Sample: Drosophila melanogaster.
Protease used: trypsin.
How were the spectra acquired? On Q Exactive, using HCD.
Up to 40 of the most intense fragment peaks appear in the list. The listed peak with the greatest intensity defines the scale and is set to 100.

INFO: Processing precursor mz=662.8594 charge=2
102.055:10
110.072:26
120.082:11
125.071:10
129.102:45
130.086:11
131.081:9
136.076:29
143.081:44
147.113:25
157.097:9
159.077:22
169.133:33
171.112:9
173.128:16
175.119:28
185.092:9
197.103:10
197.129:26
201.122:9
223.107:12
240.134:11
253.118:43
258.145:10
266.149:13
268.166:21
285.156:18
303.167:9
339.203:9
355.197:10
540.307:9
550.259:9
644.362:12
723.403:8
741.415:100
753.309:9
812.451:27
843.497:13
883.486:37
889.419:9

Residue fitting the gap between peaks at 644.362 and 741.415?
Gap 97.053: proline (P), residue mass 97.053.

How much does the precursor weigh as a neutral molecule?
Taking the proton mass 1.00728 off the m/z and then multiplying by 2 gives 1323.704 Da.

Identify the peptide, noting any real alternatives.
SASPVAAPPATVEK
Confidence: 99%

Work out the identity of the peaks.
741.415 -> y7, 129.102 -> y1-H2O, 883.486 -> y9, 812.451 -> y8, 147.113 -> y1, 159.077 -> b2, 268.166 -> internal-PVA, 266.149 -> internal-APP, 644.362 -> y6, 240.134 -> internal-AAP, 130.086 -> y1-NH3, 102.055 -> imm E, 258.145 -> y2-H2O, 355.197 -> internal-ASPV, 540.307 -> y11²⁺, 339.203 -> internal-PVAA, 131.081 -> a2, 723.403 -> y7-H2O

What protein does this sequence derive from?
Histone H1 (His1, P02255), residues 9 to 22 (shared; other genes: 5).

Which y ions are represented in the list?
y1, y6, y7, y8, y9 and y11.